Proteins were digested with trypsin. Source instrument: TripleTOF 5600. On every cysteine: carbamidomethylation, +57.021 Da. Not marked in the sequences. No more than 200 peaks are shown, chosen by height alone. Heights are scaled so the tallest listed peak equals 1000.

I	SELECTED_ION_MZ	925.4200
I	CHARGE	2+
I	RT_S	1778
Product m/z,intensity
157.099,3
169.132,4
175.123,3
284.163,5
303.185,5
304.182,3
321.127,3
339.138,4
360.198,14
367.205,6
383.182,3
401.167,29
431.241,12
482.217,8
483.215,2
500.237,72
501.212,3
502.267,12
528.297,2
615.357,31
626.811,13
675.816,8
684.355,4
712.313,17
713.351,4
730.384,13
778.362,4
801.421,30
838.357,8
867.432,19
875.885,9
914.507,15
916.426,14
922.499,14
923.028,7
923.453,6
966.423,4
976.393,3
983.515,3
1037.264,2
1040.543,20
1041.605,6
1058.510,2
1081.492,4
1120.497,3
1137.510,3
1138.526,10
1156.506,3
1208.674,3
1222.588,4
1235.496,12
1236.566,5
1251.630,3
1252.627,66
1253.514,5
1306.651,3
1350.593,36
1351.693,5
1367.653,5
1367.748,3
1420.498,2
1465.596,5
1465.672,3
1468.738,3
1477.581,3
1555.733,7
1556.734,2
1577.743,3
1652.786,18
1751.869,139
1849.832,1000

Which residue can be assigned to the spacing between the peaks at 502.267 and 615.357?
Between the peaks lies a gap of 113.090, matching leucine or isoleucine (L/I), for which the residue mass is 113.084.

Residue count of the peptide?
A total of 18 residues.

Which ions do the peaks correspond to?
{"1849.83": "precursor", "500.24": "b5", "1252.63": "y13-H3PO4", "1350.59": "y13", "615.36": "y6", "801.42": "y8", "401.17": "internal PSTD", "1040.54": "y11-H3PO4", "1652.79": "y17-H3PO4", "712.31": "b7", "914.51": "y9", "360.20": "y3", "916.43": "precursor-H2O(2+)", "730.38": "y7", "626.81": "y13-H3PO4(2+)", "502.27": "y5", "1235.50": "b12", "431.24": "y4", "1138.53": "y11", "875.89": "y17(2+)", "838.36": "b9-H3PO4", "1555.73": "y16-H3PO4", "284.16": "b3", "1367.65": "y14-H3PO4", "169.13": "a2", "1081.49": "y10", "713.35": "y7-NH3", "778.36": "y16-H3PO4(2+)", "1137.51": "b12-H3PO4", "983.52": "y10-H3PO4", "1577.74": "b17-H3PO4", "1556.73": "y16-H3PO4 13C"}

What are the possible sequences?
VPSTDPDGS(+79.97)LADLAAGQR
Estimated confidence: 0.99
Close rivals: none in contention

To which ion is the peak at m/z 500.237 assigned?
That peak, m/z 500.237, is b5: the first 5 residues (VPSTD), charge 1+.

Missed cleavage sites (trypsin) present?
Count: 0.

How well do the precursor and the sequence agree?
The expected m/z is 925.4200, making the error 0.0 ppm.

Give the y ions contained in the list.
y3, y4, y5, y6, y7, y8, y9, y10, y11, y13 and y17.